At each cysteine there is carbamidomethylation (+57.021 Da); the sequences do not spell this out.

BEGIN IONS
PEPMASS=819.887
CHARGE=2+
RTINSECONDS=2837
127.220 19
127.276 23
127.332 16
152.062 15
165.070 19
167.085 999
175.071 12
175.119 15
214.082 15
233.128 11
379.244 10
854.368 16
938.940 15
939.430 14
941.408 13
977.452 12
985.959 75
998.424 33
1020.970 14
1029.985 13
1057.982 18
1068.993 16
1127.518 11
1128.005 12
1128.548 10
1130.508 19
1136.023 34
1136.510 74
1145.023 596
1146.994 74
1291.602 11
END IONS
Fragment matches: no assignments
Best hit: unidentified
Measured neutral mass: 1637.759 Da

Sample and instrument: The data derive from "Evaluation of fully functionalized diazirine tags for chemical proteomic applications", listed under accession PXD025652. Organism(s): Homo sapiens. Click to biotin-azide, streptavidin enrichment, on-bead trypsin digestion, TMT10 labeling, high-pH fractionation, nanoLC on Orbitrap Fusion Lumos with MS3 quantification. Protease: trypsin. Instrument: Orbitrap Fusion Lumos; fragmentation: HCD.